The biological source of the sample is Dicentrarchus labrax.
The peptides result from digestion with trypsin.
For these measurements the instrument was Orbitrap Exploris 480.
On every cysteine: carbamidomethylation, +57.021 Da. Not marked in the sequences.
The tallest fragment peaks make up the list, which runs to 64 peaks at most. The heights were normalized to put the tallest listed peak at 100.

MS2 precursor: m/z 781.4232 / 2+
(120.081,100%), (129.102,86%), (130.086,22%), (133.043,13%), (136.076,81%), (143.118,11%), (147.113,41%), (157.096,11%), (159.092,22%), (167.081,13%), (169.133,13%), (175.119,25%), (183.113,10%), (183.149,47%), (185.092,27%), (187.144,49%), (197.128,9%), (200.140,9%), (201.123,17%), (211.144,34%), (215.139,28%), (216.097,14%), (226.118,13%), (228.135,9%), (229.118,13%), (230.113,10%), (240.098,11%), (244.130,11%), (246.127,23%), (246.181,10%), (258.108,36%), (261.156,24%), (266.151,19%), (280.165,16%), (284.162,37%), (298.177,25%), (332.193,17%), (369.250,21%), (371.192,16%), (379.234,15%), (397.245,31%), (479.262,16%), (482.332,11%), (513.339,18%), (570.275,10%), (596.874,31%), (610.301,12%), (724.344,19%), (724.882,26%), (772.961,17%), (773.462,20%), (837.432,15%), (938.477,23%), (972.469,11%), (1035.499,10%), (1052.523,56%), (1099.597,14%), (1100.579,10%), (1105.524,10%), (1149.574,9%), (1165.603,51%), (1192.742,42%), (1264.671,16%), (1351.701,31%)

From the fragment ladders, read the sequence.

Given a precursor m/z of 781.4232 and a charge of 2+, the neutral mass equals 1560.832 Da.

In the y series, reading runs from the C-terminus and begins at water plus a proton (19.018):
y1 147.113: +128.095 = K
y2 261.156: +114.043 = N
y3 332.193: +71.037 = A
y4 479.262: +147.069 = F
y5 610.301: +131.039 = M
y6 724.344: +114.043 = N
y7 837.432: +113.088 = L/I
y8 938.477: +101.045 = T
y9 1052.523: +114.046 = N
y10 1165.603: +113.080 = L/I
y11 1264.671: +99.068 = V
y12 1351.701: +87.030 = S
Taking the last y ion from MH+ leaves 210.14 = a gap that could be L/I + P

Here is the b series, read from the N-terminus and starting from a proton (1.007):
b2 211.144: +210.137 = a gap that could be L/I + P
b3 298.177: +87.033 = S
b4 397.245: +99.068 = V

These steps get as far as [210.137]SVLNTLNMFANK, leaving the gaps open. L stands for leucine or isoleucine, which have the same mass.

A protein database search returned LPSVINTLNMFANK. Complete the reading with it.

210.137 Da is LP, whose residues add up to 210.137.
The whole peptide comes to 1560.833 Da, against 1560.832 measured.

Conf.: 99%
Annotation:
120.081: immonium F
129.102: y1-H2O
130.086: y1-NH3
147.113: y1
157.096: int. PS-CO
167.081: int. PS-H2O
183.149: a2
185.092: int. PS
187.144: int. TL-CO
197.128: int. TL-H2O
200.140: int. IN-CO
211.144: b2
215.139: int. TL
216.097: int. NT
228.135: int. IN
244.130: y2-NH3
261.156: y2
266.151: int. PSV-H2O
280.165: b3-H2O
284.162: int. PSV
298.177: b3
332.193: y3
369.250: a4
379.234: b4-H2O
397.245: b4
479.262: y4
610.301: y5
724.344: y6
724.882: y13²⁺
837.432: y7
938.477: y8
1035.499: y9-NH3
1052.523: y9
1165.603: y10
1264.671: y11
1351.701: y12